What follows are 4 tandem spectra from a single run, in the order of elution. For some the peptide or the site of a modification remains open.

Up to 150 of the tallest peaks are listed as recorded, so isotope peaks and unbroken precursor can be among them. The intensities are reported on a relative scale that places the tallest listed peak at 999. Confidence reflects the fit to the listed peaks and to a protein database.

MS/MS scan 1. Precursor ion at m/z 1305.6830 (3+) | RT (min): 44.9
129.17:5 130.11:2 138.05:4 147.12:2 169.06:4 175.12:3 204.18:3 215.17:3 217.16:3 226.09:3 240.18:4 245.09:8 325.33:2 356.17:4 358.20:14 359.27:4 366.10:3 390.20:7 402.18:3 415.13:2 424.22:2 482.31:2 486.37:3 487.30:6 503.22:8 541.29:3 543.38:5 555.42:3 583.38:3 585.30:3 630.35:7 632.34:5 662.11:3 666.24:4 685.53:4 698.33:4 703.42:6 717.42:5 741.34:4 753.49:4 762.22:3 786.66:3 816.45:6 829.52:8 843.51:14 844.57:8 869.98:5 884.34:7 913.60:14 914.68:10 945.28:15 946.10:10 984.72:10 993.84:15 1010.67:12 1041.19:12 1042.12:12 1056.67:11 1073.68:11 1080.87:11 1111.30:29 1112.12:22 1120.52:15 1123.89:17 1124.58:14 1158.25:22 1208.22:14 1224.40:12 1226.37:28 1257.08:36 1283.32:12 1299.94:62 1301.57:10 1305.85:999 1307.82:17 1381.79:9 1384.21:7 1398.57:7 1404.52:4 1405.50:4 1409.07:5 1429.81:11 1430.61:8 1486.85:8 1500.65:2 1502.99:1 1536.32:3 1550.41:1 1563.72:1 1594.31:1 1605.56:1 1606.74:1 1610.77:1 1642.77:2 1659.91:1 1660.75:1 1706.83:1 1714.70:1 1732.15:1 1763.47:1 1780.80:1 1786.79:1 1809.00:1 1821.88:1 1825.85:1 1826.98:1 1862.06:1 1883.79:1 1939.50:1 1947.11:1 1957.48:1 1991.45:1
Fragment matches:
y1 +K: 147.12
y3 +NE: 390.20
y4 +L: 503.22
y5 +E: 632.34
y6 +A: 703.42
y7 +L: 816.45
y9²⁺ +HQ: 541.29
y19²⁺: 1073.68
y20²⁺ +T: 1123.89
y26²⁺: 1429.81
y27²⁺ +N: 1486.85
y28²⁺ +V: 1536.32
y33³⁺: 1224.40
b2 +LM: 245.09
b3 +L: 358.20
b7: 843.51
b9 +VN: 1056.67
b26³⁺: 945.28
b34³⁺: 1257.08
y1-H2O: 129.17
y4-NH3: 486.37
a2: 217.16
b3 M+1: 359.27
b7 M+1: 844.57
Peptide matches:
1) LMLLEKDVNPGAKEETPGQRPVVTETHQLAELNEK with an M+1 precursor: low
2) LMLLEKDVNPGAKEETPGQRPVVTETHQ(+0.98)LAELNEK: very low
3) LMLLEKDVNPGAKEETPGQ(+0.98)RPVVTETHQLAELNEK: very low

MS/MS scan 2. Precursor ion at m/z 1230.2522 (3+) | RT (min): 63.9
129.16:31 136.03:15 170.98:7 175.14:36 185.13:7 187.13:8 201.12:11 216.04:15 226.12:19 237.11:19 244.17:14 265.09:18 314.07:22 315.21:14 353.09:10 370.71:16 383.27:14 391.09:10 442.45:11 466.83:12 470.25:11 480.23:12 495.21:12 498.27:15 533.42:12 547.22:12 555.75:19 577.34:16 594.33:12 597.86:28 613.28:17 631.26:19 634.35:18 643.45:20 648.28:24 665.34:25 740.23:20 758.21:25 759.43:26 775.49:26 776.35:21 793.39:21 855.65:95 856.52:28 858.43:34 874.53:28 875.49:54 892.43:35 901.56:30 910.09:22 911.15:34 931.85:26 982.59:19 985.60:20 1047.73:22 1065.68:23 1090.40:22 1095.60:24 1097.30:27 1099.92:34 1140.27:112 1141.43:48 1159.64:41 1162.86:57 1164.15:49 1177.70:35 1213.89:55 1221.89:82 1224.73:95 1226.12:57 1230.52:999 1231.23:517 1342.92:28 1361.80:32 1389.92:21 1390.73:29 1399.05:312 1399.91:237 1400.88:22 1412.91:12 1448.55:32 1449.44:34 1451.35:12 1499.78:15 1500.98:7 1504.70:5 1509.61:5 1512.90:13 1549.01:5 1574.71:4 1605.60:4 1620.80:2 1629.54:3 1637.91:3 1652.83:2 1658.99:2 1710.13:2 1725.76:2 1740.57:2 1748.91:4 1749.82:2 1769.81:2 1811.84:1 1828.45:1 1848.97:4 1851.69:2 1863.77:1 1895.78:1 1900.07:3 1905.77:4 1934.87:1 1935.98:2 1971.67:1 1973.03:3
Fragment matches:
y1 +R: 175.14
y5: 547.22
y6 +S: 634.35
y11: 1047.73
y18²⁺: 875.49
y19²⁺ +L: 931.85
y25²⁺: 1213.89
y29²⁺: 1399.05
y30²⁺ +V: 1448.55
y31²⁺ +Q: 1512.90
b2 +TY: 265.09
b4 +NT: 480.23
b5 +N: 594.33
b6 +A: 665.34
b7 +Q: 793.39
b8 +V: 892.43
b23²⁺: 1164.15
y12-NH3: 1159.64
b5-NH3: 577.34
b6-NH3: 648.28
b7-H2O: 775.49
b8-H2O: 874.53
a2: 237.11
imm(Y): 136.03
Peptide matches:
1) TYNTNAQVPDSAGTATAYLCGVKAN(+0.98)EGTVGVSAATER: low

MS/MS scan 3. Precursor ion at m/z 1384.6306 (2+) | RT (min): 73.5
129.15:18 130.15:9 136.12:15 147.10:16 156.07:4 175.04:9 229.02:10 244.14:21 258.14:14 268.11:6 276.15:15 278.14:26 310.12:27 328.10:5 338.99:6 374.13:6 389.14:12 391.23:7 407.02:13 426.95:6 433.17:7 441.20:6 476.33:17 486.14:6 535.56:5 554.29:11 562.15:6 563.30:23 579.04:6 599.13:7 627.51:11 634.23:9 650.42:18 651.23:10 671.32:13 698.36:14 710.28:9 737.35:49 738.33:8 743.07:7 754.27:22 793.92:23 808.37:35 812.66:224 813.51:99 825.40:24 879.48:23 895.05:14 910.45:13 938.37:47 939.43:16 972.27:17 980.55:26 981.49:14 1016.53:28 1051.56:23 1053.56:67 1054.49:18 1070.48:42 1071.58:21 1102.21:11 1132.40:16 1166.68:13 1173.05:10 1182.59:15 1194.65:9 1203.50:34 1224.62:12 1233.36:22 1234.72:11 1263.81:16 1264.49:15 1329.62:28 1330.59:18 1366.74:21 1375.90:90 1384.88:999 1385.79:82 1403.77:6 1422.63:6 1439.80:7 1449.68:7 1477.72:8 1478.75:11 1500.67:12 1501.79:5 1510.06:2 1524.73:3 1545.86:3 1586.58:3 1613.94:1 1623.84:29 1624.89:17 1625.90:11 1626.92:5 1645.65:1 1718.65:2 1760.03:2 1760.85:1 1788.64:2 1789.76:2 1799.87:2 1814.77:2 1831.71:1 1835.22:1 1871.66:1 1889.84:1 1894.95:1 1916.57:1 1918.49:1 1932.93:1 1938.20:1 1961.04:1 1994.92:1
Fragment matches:
y1 +K: 147.10
y2 +E: 276.15
y3 +L: 389.14
y4 +S: 476.33
y5 +S: 563.30
y6 +S: 650.42
y7 +S: 737.35
y8 +A: 808.37
y9 +A: 879.48
y10 +T: 980.55
y11 +A: 1051.56
y12 +M: 1182.59
b13²⁺: 793.92
b16 +MAT: 1889.84
b18²⁺ +AA: 1016.53
y1-H2O: 129.15
b12-H2O: 1439.80
prec-H2O²⁺: 1375.90
imm(Y): 136.12
y7 M+1: 738.33
y10 M+1: 981.49
Peptide matches:
1) EKLC(+31.99)YVALDFENEMATAASSSSLEK: medium

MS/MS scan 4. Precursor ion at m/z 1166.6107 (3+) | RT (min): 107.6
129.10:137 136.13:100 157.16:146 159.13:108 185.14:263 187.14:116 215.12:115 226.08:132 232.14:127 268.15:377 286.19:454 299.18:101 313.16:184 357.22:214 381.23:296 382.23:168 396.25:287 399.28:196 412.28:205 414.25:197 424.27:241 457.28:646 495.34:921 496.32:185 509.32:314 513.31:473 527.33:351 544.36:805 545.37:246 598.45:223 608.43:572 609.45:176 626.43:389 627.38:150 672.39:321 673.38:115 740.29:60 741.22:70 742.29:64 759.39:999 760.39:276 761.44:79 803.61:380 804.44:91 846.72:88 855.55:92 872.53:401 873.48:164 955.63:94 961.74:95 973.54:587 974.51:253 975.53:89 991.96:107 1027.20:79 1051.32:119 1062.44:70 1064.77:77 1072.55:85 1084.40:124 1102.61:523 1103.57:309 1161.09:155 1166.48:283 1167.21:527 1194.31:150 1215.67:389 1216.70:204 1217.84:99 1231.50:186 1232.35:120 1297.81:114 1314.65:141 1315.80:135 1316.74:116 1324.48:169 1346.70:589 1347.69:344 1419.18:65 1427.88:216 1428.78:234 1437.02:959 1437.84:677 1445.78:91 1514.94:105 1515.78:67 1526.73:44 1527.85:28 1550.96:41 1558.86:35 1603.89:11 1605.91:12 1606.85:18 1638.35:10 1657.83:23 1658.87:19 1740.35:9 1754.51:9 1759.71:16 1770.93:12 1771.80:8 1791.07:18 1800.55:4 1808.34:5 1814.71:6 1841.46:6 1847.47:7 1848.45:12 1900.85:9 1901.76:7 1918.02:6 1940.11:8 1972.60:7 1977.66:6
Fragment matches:
y2 +GR: 232.14
y4 +PQ: 457.28
y5 +S: 544.36
y6 +Q: 672.39
y7 +S: 759.39
y8 +L: 872.53
y9 +T: 973.54
y10 +E: 1102.61
y11 +L: 1215.67
y22²⁺: 1231.50
y24²⁺ +SV: 1324.48
y26²⁺ +PQ: 1437.02
y28²⁺ +GV: 1514.94
y31²⁺ +TIA: 1657.83
b2 +AI: 185.14
b3 +T: 286.19
b4 +I: 399.28
b6 +AG: 527.33
b7 +V: 626.43
y2-NH3: 215.12
y8-NH3: 855.55
y9-H2O: 955.63
y19-H2O²⁺: 1064.77
y26-H2O²⁺: 1427.88
b3-H2O: 268.15
b4-H2O: 381.23
b6-H2O: 509.32
a7: 598.45
a2 or y1-H2O: 157.16
b7-H2O or y11²⁺: 608.43
y5 M+1: 545.37
b7 M+1: 627.38
y6 M+1: 673.38
y7 M+1: 760.39
y8 M+1: 873.48
y9 M+1: 974.51
y10 M+1: 1103.57
y11 M+1: 1216.70
Peptide matches:
1) AITIAGVPQSVT(-18.01)ECVKQICLVM(+15.99)LETLSQSPQGR: very low
2) AITIAGVPQSVTE(-18.01)CVKQICLVM(+15.99)LETLSQSPQGR: very low
3) AITIAGVPQS(-18.01)VTECVKQICLVM(+15.99)LETLSQSPQGR: very low
4) AITIAGVP(+15.99)QSVT(-18.01)ECVKQICLVMLETLSQSPQGR: very low
The site of the modification is ambiguous.

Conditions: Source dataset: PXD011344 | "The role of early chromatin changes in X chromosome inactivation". The material is from Mus musculus. Digestion enzyme: trypsin. Fragmentation was carried out by HCD, with Orbitrap Fusion as the instrument. Fragments were measured at unit resolution, so match them within 0.5 m/z.